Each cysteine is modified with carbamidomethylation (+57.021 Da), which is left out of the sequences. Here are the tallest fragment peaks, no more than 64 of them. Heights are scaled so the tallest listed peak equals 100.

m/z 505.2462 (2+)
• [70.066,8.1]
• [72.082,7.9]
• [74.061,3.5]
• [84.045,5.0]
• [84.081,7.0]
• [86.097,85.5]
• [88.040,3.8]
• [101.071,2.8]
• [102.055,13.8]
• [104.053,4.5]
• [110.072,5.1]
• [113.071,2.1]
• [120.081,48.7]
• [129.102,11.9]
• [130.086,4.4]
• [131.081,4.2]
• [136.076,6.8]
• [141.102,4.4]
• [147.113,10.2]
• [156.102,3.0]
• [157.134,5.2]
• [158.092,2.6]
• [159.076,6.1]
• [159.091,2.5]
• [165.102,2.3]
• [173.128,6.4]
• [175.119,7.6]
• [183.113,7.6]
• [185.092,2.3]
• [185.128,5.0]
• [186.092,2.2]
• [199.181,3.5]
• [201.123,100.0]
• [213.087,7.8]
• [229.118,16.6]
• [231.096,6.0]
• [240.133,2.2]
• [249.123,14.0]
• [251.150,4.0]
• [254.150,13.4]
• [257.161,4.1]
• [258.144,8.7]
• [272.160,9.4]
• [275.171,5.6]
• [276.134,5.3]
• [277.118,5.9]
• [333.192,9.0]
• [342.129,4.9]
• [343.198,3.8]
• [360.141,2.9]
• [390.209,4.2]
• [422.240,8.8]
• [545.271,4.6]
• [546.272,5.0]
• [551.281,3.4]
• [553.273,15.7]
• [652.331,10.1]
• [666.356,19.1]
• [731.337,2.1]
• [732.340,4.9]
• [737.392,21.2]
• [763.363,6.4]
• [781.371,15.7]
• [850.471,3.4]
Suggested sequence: DLETEFQK
Assignment confidence: confident
Modified residues: none
Theoretical neutral mass: 1008.4764 Da
Mass error: +1.4 ppm
Intensity explained: 66%
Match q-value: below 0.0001
Protein: Peptidase, M3 (Thimet oligopeptidase) family (MXAN_7104, Q1CWK6)
Position in protein: 588-595
Protein's organism: Myxococcus xanthus
Annotated peaks:
* 74.06 = immonium T
* 84.05 = immonium E-H2O
* 84.08 = immonium K-NH3
* 86.10 = immonium L/I
* 88.04 = a1
* 101.07 = immonium Q
* 102.06 = immonium E
* 120.08 = immonium F
* 129.10 = y1-H2O
* 130.09 = y1-NH3
* 147.11 = y1
* 201.12 = a2
* 213.09 = internal ET-H2O
* 229.12 = b2
* 231.10 = internal ET
* 249.12 = internal EF-CO
* 257.16 = y2-H2O
* 258.14 = y2-NH3
* 275.17 = y2
* 276.13 = internal FQ
* 277.12 = internal EF
* 342.13 = internal ETE-H2O
* 360.14 = internal ETE
* 422.24 = y3
* 551.28 = y4
* 652.33 = y5
* 763.36 = y6-H2O
* 781.37 = y6

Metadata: Sample origin: Myxococcus xanthus DK 1622. The sample: strain: DK1622 derivative. Digestion: trypsin. Spectra from Q Exactive.